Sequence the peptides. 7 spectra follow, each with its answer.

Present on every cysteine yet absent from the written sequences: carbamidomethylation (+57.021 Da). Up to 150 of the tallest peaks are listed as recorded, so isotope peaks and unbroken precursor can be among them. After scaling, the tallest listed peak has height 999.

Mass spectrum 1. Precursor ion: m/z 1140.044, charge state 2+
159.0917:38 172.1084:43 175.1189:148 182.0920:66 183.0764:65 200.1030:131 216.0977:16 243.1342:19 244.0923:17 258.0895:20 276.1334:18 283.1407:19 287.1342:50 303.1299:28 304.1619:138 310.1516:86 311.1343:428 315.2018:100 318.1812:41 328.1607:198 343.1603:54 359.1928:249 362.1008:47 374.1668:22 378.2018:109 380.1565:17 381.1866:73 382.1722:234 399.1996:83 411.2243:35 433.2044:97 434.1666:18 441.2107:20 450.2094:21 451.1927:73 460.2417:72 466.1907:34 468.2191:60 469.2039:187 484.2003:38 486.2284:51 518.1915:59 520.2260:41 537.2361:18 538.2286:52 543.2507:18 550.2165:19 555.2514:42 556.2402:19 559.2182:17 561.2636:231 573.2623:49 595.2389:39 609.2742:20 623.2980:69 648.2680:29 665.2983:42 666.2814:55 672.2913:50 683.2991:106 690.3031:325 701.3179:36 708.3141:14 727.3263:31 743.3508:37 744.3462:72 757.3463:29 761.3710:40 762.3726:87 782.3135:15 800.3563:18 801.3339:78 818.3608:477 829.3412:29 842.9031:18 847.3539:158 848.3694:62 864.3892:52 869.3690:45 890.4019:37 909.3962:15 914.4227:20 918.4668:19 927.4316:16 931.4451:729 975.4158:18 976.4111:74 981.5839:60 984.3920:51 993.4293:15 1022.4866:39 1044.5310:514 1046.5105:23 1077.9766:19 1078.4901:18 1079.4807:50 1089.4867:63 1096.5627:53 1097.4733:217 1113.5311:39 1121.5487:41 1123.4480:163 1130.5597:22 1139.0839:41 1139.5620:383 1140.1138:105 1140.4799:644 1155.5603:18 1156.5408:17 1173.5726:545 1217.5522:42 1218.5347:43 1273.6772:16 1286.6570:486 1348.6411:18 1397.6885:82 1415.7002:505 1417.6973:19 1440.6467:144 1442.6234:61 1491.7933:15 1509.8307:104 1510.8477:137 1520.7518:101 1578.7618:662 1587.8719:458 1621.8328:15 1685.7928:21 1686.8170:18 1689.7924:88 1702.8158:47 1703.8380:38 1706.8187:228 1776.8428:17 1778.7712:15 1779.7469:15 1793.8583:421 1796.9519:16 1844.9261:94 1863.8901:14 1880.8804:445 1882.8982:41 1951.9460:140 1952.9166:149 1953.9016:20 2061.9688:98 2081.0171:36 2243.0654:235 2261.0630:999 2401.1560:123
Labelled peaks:
175.1189 y1 +R
304.1619 y2 +E
433.2044 y3 +E
561.2636 y4 +Q
690.3031 y5 +E
818.3608 y6 +Q
931.4451 y7 +L
1044.5310 y8 +I
1173.5726 y9 +E
1286.6570 y10 +L
1415.7002 y11 +E
1578.7618 y12 +Y
1706.8187 y13 +Q
1793.8583 y14 +S
1880.8804 y15 +S
1951.9460 y16 +A
200.1030 b2 +QA
328.1607 b3 +Q
399.1996 b4 +A
486.2284 b5 +S
573.2623 b6 +S
701.3179 b7 +Q
864.3892 b8 +Y
993.4293 b9 +E
1348.6411 b12 +LEI
287.1342 y2-NH3
543.2507 y4-H2O
672.2913 y5-H2O
800.3563 y6-H2O
801.3339 y6-NH3
914.4227 y7-NH3
1155.5603 y9-H2O
1156.5408 y9-NH3
1397.6885 y11-H2O
1689.7924 y13-NH3
1776.8428 y14-NH3
2061.9688 y17-H2O
182.0920 b2-H2O
183.0764 b2-NH3
310.1516 b3-H2O
311.1343 b3-NH3
381.1866 b4-H2O
382.1722 b4-NH3
468.2191 b5-H2O
469.2039 b5-NH3
555.2514 b6-H2O
556.2402 b6-NH3
847.3539 b8-NH3
975.4158 b9-H2O
976.4111 b9-NH3
1089.4867 b10-NH3
1217.5522 b11-H2O
1218.5347 b11-NH3
172.1084 a2
216.0977 int. SQ
243.1342 int. EL
303.1299 int. SSQ
374.1668 int. QASS
466.1907 int. SSQY
ID: QAQASSQYELEILQEQEER
Probability correct: 0.99
Backbone bonds with an ion: 17 of 18; Protein's organism: Nematostella vectensis

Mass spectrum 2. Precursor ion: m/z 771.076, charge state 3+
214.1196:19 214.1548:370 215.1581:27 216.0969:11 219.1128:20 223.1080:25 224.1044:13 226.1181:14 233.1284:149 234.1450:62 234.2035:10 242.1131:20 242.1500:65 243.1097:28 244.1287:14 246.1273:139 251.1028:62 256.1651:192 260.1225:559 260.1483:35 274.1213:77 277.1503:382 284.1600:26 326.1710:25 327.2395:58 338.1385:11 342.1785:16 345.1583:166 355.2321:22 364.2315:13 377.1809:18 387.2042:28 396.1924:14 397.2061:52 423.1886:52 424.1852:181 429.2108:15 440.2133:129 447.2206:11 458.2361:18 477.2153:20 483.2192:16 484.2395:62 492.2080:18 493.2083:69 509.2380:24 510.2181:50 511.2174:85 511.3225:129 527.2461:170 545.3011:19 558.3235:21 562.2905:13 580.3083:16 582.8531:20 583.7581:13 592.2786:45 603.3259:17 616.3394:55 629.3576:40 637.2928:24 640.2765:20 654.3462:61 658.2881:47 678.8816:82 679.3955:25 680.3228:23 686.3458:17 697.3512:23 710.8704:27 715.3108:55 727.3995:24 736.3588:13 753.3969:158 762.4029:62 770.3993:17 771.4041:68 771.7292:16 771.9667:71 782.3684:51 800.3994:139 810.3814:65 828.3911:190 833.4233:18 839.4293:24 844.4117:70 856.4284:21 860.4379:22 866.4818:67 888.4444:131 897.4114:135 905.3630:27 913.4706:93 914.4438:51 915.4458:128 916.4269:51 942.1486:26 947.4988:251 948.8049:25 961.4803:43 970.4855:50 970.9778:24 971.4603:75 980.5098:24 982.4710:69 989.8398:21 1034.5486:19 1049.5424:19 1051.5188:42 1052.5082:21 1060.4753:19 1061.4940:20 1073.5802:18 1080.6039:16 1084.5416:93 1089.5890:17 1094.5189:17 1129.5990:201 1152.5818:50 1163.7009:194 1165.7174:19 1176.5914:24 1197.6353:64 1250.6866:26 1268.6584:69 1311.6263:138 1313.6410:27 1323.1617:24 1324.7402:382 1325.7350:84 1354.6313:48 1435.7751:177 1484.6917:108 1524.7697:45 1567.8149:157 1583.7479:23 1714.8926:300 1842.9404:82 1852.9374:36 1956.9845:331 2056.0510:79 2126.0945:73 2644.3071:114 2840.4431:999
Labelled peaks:
545.3011 y4
616.3394 y5 +A
753.3969 y6 +H
866.4818 y7 +L
1080.6039 y9 +TI
1324.7402 y11 +PF
1567.8149 y13 +DQ
1714.8926 y14 +F
1842.9404 y15 +Q
1956.9845 y16 +N
2056.0510 y17 +V
256.1651 b3 +LAA
355.2321 b4 +V
1084.5416 b10
1435.7751 y12-NH3
913.4706 y15-NH3^2
970.4855 y16-NH3^2
580.3083 b6-NH3
327.2395 a4
242.1500 int. AAV
342.1785 int. VNQ
364.2315 int. ILH
1325.7350 y11 iso1
ID: LAAVNQFDQPFTILHAIQER
Probability correct: 0.99
Backbone bonds with an ion: 12 of 19; Protein's organism: Nematostella vectensis

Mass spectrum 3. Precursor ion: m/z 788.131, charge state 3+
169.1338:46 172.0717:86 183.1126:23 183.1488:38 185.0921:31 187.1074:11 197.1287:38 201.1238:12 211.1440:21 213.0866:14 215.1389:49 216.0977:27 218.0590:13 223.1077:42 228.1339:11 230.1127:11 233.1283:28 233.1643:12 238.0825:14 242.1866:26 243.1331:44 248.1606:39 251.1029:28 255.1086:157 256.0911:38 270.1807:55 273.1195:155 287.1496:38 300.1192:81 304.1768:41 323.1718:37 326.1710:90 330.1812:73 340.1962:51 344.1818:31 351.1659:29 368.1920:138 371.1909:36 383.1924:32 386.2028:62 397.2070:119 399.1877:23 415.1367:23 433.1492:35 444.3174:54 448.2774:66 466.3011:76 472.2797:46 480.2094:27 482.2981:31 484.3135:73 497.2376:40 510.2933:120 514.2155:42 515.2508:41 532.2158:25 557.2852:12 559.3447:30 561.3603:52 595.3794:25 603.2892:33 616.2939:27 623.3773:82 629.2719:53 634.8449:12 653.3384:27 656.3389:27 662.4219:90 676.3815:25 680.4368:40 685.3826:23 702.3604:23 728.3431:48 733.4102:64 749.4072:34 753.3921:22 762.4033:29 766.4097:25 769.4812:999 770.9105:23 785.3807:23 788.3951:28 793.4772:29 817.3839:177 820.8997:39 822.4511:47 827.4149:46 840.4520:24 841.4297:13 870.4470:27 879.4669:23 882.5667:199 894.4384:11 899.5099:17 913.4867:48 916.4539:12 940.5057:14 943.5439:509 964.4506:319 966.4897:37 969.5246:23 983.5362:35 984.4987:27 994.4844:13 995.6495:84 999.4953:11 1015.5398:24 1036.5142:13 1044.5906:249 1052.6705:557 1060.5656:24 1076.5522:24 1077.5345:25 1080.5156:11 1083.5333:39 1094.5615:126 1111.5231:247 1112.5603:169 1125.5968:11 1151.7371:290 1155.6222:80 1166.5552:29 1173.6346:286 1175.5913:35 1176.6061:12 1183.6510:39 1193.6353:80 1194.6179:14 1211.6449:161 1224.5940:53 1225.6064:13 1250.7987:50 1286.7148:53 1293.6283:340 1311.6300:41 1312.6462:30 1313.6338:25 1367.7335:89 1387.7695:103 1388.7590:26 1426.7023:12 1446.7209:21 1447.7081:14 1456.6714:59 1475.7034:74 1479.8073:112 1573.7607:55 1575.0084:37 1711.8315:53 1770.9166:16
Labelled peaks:
444.3174 y4
559.3447 y5 +D
769.4812 y7 +PL
882.5667 y8 +I
995.6495 y9 +L
1052.6705 y10 +G
1151.7371 y11 +V
1250.7987 y12 +V
243.1331 b2 +EL
484.3135 b4 +KL
680.4368 b6 +PV
1211.6449 b11
1367.7335 b13 +VG
242.1866 y2-H2O
466.3011 b4-H2O
662.4219 b6-H2O
822.4511 b7-H2O
879.4669 b8-H2O
1094.5615 b10-H2O
1193.6353 b11-H2O
1194.6179 b11-NH3
215.1389 a2
1183.6510 a11
255.1086 int. GSQ-H2O
270.1807 int. VGL
273.1195 int. GSQ
326.1710 int. PLD
397.2070 int. PLDA
433.1492 int. CGSQ
510.2933 int. PLDAI
623.3773 int. PLDAIL
629.2719 int. PVCGSQ
ID: ELKLPVCGSQVVGLIPLDAILK
Probability correct: 0.99
Backbone bonds with an ion: 11 of 21; Protein's organism: Nematostella vectensis

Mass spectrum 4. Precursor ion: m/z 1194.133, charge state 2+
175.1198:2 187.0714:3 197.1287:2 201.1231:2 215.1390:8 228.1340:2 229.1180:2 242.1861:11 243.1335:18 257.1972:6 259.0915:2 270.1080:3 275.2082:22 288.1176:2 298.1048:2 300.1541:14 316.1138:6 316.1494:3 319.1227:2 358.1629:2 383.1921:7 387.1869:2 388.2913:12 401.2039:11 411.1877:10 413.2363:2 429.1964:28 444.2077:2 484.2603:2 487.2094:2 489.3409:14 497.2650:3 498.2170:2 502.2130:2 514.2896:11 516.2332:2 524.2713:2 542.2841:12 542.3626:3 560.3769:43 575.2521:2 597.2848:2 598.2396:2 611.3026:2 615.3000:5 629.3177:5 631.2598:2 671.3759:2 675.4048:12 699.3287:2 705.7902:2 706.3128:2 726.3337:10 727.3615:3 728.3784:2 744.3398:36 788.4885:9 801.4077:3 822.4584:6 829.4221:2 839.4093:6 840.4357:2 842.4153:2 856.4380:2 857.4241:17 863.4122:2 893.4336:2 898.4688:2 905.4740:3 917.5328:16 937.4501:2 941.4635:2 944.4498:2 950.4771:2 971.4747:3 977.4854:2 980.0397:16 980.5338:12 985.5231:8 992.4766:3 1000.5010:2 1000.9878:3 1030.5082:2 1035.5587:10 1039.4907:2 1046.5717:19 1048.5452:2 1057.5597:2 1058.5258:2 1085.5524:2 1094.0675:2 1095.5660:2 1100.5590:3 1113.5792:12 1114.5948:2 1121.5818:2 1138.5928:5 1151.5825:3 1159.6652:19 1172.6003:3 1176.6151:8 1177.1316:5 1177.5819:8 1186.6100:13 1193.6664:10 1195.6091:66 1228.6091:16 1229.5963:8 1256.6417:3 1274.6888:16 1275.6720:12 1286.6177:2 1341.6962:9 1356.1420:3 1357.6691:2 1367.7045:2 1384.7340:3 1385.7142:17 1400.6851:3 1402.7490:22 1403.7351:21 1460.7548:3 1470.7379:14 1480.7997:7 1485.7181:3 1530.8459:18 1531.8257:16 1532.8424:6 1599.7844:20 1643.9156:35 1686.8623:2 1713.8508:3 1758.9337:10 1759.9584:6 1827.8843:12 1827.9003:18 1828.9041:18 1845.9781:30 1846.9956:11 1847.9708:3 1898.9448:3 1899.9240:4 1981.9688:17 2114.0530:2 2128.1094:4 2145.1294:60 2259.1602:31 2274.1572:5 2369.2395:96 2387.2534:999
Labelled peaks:
275.2082 y2 +KK
388.2913 y3 +L
489.3409 y4 +T
560.3769 y5 +A
675.4048 y6 +D
788.4885 y7 +L
917.5328 y8 +E
1046.5717 y9 +E
1159.6652 y10 +I
1274.6888 y11 +D
1402.7490 y12 +Q
1530.8459 y13 +K
1643.9156 y14 +L
822.4584 y14^2
1758.9337 y15 +D
1845.9781 y16 +S
980.0397 y17^2 +I
2145.1294 y19 +GE
2274.1572 y20 +E
243.1335 b2 +LE
300.1541 b3 +G
429.1964 b4 +E
542.2841 b5 +I
629.3177 b6 +S
744.3398 b7 +D
857.4241 b8 +L
985.5231 b9 +K
1113.5792 b10 +Q
1228.6091 b11 +D
1341.6962 b12 +I
1470.7379 b13 +E
1599.7844 b14 +E
1827.8843 b16 +LD
1898.9448 b17 +A
1000.5010 b18^2 +T
257.1972 y2-H2O
542.3626 y5-H2O
1384.7340 y12-H2O
1385.7142 y12-NH3
1035.5587 y18-H2O^2
2128.1094 y19-NH3
411.1877 b4-H2O
524.2713 b5-H2O
611.3026 b6-H2O
726.3337 b7-H2O
839.4093 b8-H2O
1095.5660 b10-H2O
727.3615 b13-NH3^2
941.4635 b17-NH3^2
1981.9688 b18-H2O
215.1390 a2
401.2039 a4
514.2896 a5
2387.2534 precursor
270.1080 int. DAT-H2O
288.1176 int. DAT
298.1048 int. EGE-H2O
316.1138 int. EGE
316.1494 int. ISD
358.1629 int. DIE
387.1869 int. GEIS
980.5338 y17^2 iso1
1846.9956 y16 iso1
ID: LEGEISDLKQDIEELDATLKK
Probability correct: 0.99
Backbone bonds with an ion: 19 of 20; Protein's organism: Nematostella vectensis

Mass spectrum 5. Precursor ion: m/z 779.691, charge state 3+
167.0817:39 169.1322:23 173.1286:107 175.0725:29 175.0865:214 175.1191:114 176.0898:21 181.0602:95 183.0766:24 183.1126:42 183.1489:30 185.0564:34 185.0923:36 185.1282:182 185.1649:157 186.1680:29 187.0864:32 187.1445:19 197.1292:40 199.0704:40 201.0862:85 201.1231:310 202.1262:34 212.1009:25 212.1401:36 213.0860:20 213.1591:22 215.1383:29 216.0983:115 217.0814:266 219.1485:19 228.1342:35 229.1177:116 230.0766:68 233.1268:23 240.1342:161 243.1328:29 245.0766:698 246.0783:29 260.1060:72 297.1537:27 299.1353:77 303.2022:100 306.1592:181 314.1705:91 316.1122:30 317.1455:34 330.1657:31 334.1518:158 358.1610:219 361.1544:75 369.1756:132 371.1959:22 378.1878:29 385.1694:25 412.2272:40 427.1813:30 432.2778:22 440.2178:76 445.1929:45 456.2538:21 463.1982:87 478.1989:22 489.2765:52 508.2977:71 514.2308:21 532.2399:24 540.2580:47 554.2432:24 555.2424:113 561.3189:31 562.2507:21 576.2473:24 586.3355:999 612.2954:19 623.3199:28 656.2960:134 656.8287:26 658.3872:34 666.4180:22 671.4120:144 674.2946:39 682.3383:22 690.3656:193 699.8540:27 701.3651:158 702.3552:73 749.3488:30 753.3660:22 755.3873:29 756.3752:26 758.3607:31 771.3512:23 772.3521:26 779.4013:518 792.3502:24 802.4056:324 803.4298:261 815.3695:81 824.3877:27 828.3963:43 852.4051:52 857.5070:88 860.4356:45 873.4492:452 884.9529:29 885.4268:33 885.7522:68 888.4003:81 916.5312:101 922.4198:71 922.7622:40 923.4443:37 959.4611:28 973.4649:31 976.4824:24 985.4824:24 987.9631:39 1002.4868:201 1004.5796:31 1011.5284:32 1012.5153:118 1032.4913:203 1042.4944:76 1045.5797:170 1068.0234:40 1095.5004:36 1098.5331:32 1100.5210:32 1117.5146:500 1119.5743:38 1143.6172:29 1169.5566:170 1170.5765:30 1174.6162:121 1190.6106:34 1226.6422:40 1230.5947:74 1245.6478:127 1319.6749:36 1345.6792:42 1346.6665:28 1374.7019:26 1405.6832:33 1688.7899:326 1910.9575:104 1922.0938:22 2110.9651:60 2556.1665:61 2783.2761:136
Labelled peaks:
303.2022 y3 +GVK
489.2765 y4 +W
586.3355 y5 +P
701.3651 y6 +D
802.4056 y7 +T
873.4492 y8 +A
1002.4868 y9 +E
1117.5146 y10 +D
1230.5947 y11 +L
245.0766 b2 +DE
358.1610 b3 +I
445.1929 b4 +S
674.2946 b6 +QT
758.3607 y14-NH3^2
427.1813 b4-H2O
555.2424 b5-H2O
656.2960 b6-H2O
217.0814 a2
330.1657 a3
299.1353 int. SQT-H2O
316.1122 int. DEA
317.1455 int. SQT
361.1544 int. QTM
385.1694 int. ATDP
246.0783 b2 iso1
ID: DEISQTMQSSLDEATDPWGVK
Probability correct: 0.99
Backbone bonds with an ion: 13 of 20; Protein's organism: Nematostella vectensis

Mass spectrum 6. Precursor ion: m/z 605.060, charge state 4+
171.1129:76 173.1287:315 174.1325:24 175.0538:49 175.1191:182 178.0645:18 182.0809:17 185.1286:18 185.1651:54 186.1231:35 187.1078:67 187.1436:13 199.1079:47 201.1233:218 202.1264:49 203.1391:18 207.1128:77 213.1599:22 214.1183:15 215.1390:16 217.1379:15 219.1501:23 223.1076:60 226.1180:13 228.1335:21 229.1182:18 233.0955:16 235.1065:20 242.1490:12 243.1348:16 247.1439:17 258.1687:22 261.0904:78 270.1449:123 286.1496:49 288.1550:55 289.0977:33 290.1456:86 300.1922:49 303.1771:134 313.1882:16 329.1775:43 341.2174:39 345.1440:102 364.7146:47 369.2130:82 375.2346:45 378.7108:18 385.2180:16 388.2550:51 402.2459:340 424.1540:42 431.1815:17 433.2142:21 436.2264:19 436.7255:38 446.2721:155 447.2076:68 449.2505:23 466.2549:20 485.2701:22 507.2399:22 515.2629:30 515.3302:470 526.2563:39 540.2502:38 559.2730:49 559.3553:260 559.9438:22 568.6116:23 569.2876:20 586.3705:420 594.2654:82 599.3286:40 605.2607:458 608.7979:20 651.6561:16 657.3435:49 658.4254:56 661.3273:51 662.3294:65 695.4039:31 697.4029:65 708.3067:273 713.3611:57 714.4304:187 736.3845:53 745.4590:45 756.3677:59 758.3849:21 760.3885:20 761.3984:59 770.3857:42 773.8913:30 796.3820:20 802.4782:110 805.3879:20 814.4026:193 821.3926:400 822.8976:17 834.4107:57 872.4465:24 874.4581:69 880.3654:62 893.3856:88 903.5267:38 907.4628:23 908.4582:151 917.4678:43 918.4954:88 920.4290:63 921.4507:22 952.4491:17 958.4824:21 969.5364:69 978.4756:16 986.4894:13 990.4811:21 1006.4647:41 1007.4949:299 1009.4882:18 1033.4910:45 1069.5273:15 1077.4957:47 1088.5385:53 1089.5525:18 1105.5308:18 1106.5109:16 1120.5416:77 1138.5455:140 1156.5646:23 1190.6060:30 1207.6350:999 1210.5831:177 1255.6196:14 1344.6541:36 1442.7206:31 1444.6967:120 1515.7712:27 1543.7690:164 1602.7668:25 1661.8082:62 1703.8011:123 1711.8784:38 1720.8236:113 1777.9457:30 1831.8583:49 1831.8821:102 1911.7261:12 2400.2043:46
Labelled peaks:
175.1191 y1 +R
303.1771 y2 +Q
402.2459 y3 +V
515.3302 y4 +L
258.1687 y4^2
586.3705 y5 +A
714.4304 y6 +Q
874.4581 y7 +C
773.8913 y13^2
1661.8082 y14 +D
199.1079 b2 +TP
449.2505 b4 +LH
657.3435 b6 +HA
329.1775 b6^2
378.7108 b7^2 +V
436.2264 b8^2 +D
608.7979 b11^2 +CGK
1444.6967 b13 +ID
1543.7690 b14 +V
515.2629 b14^3
1703.8011 b15 +C
1831.8583 b16 +Q
286.1496 y2-NH3
385.2180 y3-NH3
697.4029 y6-NH3
822.8976 y14-NH3^2
907.4628 y16-H2O^2
507.2399 b9-H2O^2
171.1129 a2
1515.7712 a14
313.1882 int. QAL
341.2174 int. LVQ
ID: TPLHHAVDCGKIDVCQALVQR
Probability correct: 0.99
Backbone bonds with an ion: 14 of 20; Protein's organism: Nematostella vectensis

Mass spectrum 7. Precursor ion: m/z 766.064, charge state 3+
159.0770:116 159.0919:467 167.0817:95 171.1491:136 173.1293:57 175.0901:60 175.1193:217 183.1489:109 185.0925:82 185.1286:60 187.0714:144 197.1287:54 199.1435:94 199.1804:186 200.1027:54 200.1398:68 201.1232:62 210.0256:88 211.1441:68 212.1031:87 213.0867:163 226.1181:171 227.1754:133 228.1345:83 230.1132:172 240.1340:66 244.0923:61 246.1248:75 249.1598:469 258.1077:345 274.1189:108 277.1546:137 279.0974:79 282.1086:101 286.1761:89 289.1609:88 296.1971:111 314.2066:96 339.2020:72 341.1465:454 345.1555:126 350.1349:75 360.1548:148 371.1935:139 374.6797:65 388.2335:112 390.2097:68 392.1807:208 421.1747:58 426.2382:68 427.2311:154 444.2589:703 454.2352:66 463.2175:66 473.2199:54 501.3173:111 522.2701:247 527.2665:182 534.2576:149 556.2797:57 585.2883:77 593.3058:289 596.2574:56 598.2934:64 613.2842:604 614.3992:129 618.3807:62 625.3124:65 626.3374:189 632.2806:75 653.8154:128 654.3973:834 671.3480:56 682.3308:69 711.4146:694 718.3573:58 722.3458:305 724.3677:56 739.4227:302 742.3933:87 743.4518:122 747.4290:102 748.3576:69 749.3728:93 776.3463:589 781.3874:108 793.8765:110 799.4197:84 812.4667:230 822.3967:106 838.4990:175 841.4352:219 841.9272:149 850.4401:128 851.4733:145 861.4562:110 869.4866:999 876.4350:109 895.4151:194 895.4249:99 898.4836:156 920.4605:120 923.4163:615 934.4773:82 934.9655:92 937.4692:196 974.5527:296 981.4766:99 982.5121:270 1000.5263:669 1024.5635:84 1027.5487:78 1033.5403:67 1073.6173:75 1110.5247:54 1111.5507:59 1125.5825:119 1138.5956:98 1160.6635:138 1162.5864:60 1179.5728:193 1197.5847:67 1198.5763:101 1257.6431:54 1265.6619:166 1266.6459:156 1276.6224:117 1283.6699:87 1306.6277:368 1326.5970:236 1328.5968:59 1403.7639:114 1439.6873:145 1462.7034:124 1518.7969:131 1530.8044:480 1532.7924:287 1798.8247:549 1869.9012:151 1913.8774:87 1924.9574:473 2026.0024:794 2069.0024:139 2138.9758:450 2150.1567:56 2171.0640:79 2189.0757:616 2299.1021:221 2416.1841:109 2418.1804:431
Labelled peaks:
175.1193 y1 +R
444.2589 y4 +PAT
654.3973 y6 +PI
711.4146 y7 +G
812.4667 y8 +T
869.4866 y9 +G
1000.5263 y10 +M
1283.6699 y13 +PSV
199.1435 b2 +VV
286.1761 b3 +S
671.3480 b6 +WAQ
742.3933 b7 +A
799.4197 b8 +G
898.4836 b9 +V
1197.5847 b12 +DPS
427.2311 y4-NH3
851.4733 y9-H2O
426.2382 y9-H2O^2
982.5121 y10-H2O
1265.6619 y13-H2O
1266.6459 y13-NH3
724.3677 b7-H2O
781.3874 b8-H2O
1179.5728 b12-H2O
171.1491 a2
228.1345 int. AGV
345.1555 int. SWA
159.0919 immonium W
ID: VVSWAQAGVDPSVMGTGPIPATR
Probability correct: 0.99
Backbone bonds with an ion: 15 of 22

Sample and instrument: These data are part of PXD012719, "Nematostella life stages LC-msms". The sample is from Nematostella vectensis. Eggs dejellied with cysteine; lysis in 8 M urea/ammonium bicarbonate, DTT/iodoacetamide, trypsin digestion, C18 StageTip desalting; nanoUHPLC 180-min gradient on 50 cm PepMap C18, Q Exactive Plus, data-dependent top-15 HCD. The proteins had been digested by trypsin. Multiply charged fragments may be listed at their singly charged m/z, since the data were charge-deconvoluted.